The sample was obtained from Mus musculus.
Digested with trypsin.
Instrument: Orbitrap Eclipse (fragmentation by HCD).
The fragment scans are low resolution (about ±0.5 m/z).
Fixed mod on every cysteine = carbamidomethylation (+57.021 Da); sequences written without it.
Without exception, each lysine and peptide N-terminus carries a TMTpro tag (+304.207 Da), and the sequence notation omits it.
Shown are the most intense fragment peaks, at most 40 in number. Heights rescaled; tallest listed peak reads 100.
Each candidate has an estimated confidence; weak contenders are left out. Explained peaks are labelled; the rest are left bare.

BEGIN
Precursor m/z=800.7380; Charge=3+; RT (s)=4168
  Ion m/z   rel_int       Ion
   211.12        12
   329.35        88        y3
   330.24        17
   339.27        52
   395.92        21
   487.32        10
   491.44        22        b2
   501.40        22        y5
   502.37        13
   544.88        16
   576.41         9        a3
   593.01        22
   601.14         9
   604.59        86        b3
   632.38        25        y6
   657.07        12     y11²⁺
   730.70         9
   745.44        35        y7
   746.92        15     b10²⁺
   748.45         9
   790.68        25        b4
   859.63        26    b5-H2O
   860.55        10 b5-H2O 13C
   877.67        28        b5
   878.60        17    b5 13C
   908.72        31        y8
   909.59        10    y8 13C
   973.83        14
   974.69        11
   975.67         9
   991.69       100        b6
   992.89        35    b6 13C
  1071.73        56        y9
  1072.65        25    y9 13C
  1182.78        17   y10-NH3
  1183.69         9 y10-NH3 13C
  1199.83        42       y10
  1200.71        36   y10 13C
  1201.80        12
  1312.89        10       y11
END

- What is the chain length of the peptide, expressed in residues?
  Length: 18 residues.

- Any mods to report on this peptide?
  The answer is no.

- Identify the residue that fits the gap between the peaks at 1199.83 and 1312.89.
  Observed 113.06, residue mass 113.08, matched to leucine or isoleucine (L/I).

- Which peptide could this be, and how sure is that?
  GELWSNPLQYYLMGDGPR - 0.99

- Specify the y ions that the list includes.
  y3, y5, y6, y7, y8, y9, y10 and y11.

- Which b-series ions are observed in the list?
  b2, b3, b4, b5, b6 and b10.

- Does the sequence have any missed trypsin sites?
  None were missed.